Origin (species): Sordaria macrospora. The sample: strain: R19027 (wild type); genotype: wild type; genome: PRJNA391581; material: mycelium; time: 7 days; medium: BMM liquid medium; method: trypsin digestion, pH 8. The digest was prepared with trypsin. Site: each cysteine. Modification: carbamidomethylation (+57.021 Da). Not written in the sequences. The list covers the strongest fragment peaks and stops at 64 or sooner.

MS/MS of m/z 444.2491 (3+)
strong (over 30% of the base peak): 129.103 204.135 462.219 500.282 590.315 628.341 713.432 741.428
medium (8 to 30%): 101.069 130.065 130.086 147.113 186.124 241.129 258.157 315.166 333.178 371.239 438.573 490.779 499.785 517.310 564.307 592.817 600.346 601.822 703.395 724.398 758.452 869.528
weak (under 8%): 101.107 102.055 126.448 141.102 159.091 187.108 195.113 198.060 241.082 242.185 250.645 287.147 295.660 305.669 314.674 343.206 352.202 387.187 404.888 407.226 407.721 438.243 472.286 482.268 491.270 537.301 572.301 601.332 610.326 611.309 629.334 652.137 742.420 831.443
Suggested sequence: TRIEQLKEEGK (prob. 0.99)
Precursor mass error: +0.2 ppm
Explained intensity: 88%
Cleavages seen: 9 of 10
Protein match: Pre-mRNA-splicing factor (SMACR_02141, A0A8S8ZTB4)
Order taken from the database: T1-R2
Identified fragments: 147.113: y1, 204.135: y2, 333.178: y3, 462.219: y4, 590.315: y5, 295.660: y5++, 703.395: y6, 352.202: y6++, 537.301: y9++, 258.157: b2, 371.239: b3, 186.124: b3++, 500.282: b4, 250.645: b4++, 628.341: b5, 314.674: b5++, 741.428: b6, 869.528: b7, 499.785: b8++, 564.307: b9++, 592.817: b10++, 129.103: y1-H2O, 130.086: y1-NH3, 187.108: y2-NH3, 315.166: y3-H2O, 572.301: y5-H2O, 287.147: y5-NH3++, 407.226: y7-H2O++, 407.721: y7-NH3++, 241.129: b2-NH3, 482.268: b4-H2O, 610.326: b5-H2O, 611.309: b5-NH3, 305.669: b5-H2O++, 724.398: b6-NH3, 490.779: b8-H2O++, 491.270: b8-NH3++, 472.286: a4, 600.346: a5, 713.432: a6, 438.243: precursor-H2O+++, 438.573: precursor-NH3+++, 242.185: internal LK, 387.187: internal KEE, 101.069: Q immonium, 101.107: K immonium, 102.055: E immonium